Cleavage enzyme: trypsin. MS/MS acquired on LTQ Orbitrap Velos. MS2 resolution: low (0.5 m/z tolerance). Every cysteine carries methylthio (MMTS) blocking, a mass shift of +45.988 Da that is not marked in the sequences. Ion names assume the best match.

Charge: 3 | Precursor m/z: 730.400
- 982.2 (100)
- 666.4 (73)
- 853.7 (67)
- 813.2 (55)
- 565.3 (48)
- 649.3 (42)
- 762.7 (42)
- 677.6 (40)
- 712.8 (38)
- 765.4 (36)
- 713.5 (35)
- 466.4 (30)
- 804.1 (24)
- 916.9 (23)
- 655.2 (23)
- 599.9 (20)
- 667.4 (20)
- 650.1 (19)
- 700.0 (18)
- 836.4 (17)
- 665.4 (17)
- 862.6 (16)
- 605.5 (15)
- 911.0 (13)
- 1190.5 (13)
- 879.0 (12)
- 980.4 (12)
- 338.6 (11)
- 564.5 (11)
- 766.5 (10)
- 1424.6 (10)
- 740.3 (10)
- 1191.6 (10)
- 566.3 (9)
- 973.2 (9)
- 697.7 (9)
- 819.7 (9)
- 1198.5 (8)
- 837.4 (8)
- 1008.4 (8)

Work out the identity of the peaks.
466.4 y3; 565.3 y4; 666.4 y5; 765.4 y6; 836.4 y7; 605.5 y10++; 819.7 y14++; 982.2 y17++; 665.4 b6; 980.4 b9; 1190.5 b11; 677.6 b12++; 1424.6 b13; 712.8 b13++; 813.2 b15++; 862.6 b16++; 1008.4 b18++; 973.2 y17-H2O++; 804.1 b15-H2O++; 853.7 b16-H2O++; 762.7 b14++ or y13++; 566.3 y4 M+1; 667.4 y5 M+1; 766.5 y6 M+1; 837.4 y7 M+1; 1191.6 b11 M+1

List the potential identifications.
IIPDLIDEAPLYAVTVQYR
Match probability: 0.99
Other candidates: n/a

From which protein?
Phosphatidylethanolamine-binding protein (BEMITA_LOCUS6529, A0A9P0AAZ0), residues 42 to 60.

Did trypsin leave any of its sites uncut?
No, none.

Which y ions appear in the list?
y3, y4, y5, y6, y7, y10, y14 and y17.

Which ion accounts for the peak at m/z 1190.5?
mz=1190.5; ion=b11; description=the first 11 residues (IIPDLIDEAPL), charge 1+